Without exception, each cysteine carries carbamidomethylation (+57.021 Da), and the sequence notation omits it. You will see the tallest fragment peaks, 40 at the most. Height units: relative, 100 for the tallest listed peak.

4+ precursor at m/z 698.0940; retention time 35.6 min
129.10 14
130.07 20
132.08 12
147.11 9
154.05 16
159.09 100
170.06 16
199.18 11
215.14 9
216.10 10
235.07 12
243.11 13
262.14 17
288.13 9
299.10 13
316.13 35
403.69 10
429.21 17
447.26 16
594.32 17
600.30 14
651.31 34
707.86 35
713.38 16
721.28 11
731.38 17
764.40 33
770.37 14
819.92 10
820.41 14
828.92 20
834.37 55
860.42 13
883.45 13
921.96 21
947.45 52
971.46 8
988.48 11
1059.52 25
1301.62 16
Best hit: SM[+15.9949]GGKEDLIWELLNQAQEHFGKDK, confident, 99%
Elemental formula: C122H189N33O40S; Monoisotopic mass: 2788.3490 Da; Bond coverage: 16 of 23; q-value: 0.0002; From protein: Serotransferrin (TF, P02787); Position in protein: 274-297; Protein's organism: Homo sapiens
Peak identities:
159.09,immonium W
834.37,b8
947.45,b9
707.86,y12 2+
316.13,int WE
651.31,y11 2+
764.40,y13 2+
1059.52,y9
921.96,y15 2+
828.92,y14 2+
731.38,y6
594.32,y5
262.14,y2
429.21,int IWE
447.26,y4
1301.62,y11
820.41,y14-NH3 2+
129.10,y1-H2O
770.37,b8-CH4SO
883.45,b9-CH4SO
860.42,y7
243.11,int NQ
235.07,b2
721.28,b7
988.48,y8
819.92,y14-H2O 2+
288.13,int WE-CO
147.11,y1
971.46,y8-NH3

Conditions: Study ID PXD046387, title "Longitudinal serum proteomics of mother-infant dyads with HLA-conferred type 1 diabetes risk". The sample material stems from Homo sapiens. Experimental condition: material: serum; clinical group: HLA-conferred type 1 diabetes risk; time: time of delivery. Proteins were subjected to digestion with trypsin. Recorded with HCD fragmentation (instrument: Q Exactive HF).